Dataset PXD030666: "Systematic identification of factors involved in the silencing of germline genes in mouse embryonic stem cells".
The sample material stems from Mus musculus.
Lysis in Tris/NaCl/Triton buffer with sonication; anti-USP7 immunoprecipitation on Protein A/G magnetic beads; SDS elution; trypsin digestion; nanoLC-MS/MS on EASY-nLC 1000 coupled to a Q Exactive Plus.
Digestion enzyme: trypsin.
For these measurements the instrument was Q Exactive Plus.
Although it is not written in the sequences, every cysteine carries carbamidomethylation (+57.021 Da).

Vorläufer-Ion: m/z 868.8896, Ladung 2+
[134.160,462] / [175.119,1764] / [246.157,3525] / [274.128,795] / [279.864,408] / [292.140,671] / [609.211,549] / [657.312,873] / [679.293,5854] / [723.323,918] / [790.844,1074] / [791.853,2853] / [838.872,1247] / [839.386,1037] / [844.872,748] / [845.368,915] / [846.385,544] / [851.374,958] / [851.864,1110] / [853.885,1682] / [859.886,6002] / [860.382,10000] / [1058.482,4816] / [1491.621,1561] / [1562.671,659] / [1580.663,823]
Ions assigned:
175.12 → y(1)
246.16 → y(2)
1058.48 → y(11)
723.32 → y(14)++
791.85 → y(15)++
292.14 → b(3)
679.29 → b(6)
1491.62 → b(15)
1562.67 → b(16)
274.13 → b(3)-H2O
859.89 → prec-H2O++
860.38 → prec-NH3++
Putative peptide: GPHHLDNSSPGPGSEAR + a sodium ion in place of a proton (+21.982 Da) (site open) (confidence 40%)